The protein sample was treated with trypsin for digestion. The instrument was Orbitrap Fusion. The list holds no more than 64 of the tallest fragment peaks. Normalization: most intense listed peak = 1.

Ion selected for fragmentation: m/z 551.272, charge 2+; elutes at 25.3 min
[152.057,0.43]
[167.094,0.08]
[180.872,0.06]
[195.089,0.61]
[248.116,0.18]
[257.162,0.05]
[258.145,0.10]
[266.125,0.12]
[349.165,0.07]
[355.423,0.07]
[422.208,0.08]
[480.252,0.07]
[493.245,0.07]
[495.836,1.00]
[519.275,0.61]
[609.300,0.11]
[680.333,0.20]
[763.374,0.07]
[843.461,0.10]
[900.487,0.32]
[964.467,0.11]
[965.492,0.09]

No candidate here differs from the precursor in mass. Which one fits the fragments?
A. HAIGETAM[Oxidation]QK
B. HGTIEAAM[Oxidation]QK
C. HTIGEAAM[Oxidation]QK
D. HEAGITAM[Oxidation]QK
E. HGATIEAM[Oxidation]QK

Option E: HGATIEAM[Oxidation]QK.

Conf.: 99%
Annotated peaks:
a(2): 167.09
b(2): 195.09
b(3)-H2O: 248.12
y(2)-H2O: 257.16
y(2)-NH3: 258.15
b(3): 266.13
b(4)-H2O: 349.17
y(3): 422.21
b(5): 480.25
y(4): 493.25
p-CH4SO++: 519.28
b(6): 609.30
b(7): 680.33
b(8)-CH4SO: 763.37
y(8)-CH4SO: 843.46
y(9): 964.47